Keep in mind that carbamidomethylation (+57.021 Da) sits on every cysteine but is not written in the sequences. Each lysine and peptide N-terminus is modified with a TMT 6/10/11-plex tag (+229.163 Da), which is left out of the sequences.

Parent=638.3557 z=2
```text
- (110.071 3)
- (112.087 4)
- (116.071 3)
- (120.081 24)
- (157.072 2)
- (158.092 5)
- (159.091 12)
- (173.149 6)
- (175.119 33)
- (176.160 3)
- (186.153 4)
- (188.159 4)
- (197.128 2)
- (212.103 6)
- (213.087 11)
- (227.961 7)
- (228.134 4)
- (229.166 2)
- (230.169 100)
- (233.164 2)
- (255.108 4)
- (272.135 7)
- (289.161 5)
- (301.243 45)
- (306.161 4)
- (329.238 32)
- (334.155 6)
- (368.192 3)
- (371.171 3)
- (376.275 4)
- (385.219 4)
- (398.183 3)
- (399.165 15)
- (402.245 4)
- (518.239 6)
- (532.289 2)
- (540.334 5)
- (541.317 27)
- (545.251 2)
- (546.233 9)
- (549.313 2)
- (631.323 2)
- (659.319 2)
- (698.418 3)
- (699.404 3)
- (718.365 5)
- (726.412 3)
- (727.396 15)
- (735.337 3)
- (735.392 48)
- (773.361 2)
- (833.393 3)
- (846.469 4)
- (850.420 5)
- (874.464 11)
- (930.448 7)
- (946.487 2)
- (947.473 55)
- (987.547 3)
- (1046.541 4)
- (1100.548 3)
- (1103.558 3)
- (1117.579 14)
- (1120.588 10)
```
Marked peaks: y(1)+ at 175.119, y(2)+ at 289.161, y(3)+ at 402.245, y(4)+ at 549.313, y(5)+ at 735.392, y(6)+ at 850.420, y(7)+ at 947.473, b(1)+ at 329.238, b(3)+ at 541.317, b(4)+ at 727.396, b(5)+ at 874.464, b(6)+ at 987.547, y(1)-NH3+ at 158.092, y(2)-NH3+ at 272.135, y(3)-NH3+ at 385.219, y(4)-NH3+ at 532.289, y(5)-NH3+ at 718.365, y(6)-NH3+ at 833.393, y(7)-NH3+ at 930.448, a(1)+ at 301.243, a(4)+ at 699.404, a(5)+ at 846.469, PN(+0.98) internal at 213.087, LN internal at 228.134, WF-CO internal at 306.161, WF internal at 334.155, PN(+0.98)W internal at 399.165, PN(+0.98)WF internal at 546.233, PN(+0.98)WFL internal at 659.319, PN(+0.98)WFLN internal at 773.361, immonium R-NH3 at 112.087, immonium F at 120.081, immonium W at 159.091, intact tag at 230.169
Candidate: VPN(+0.98)WFLNR, 99%
Error: -0.5 ppm; Explained intensity: 81%; Neutral mass: 1274.697 Da; Residues the ladder does not order: none

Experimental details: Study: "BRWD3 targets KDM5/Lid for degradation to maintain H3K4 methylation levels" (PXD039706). Sample from Drosophila melanogaster. Recorded for this sample: material: embryos; time: 18-24 h after egg laying; extract: anti-HA immunoprecipitation; mixed conditions: BRWD3-HA IP and Oregon-R control IP, 3 replicates each. Proteins were digested with trypsin. The fragmentation method was HCD, and the measurements were made on Orbitrap Fusion.